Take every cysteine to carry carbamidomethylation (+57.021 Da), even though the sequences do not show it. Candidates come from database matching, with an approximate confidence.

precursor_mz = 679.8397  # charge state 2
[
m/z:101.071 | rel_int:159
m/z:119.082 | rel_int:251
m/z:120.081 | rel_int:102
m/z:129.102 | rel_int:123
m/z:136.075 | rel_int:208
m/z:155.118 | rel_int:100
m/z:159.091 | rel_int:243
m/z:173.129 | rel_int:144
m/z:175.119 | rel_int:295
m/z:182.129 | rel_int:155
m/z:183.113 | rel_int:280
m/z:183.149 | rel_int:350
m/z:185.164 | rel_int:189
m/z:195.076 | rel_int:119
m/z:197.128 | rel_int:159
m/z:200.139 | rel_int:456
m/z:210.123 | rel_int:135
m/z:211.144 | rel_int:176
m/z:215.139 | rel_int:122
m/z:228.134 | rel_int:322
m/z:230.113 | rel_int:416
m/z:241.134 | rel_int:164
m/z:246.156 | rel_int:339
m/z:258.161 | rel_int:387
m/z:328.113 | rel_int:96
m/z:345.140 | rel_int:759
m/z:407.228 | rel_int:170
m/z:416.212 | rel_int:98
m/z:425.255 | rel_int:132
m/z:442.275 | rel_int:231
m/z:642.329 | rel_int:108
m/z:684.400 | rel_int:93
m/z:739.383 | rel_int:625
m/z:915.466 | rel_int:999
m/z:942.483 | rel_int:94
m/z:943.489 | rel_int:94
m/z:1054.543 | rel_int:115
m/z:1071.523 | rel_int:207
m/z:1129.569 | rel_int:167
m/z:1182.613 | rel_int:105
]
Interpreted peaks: 175.12 y1+; 246.16 y2+; 915.47 y8+; 1129.57 y10+; 230.11 b2+; 345.14 b3+; 642.33 y5-H2O+; 328.11 b3-NH3+; 101.07 imm Q; 159.09 imm W
What it could be:
#1 TQDVPSAWLDAR 0.90
Formula: C59H91N17O20; Calculated monoisotopic mass: 1357.6626 Da; Bond coverage: 5 of 11; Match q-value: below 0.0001; Neutral mass: 1357.665 Da

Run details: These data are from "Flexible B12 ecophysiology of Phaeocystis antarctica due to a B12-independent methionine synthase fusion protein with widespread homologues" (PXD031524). Species sampled: Phaeocystis antarctica. Digestion: trypsin. Run on Q Exactive.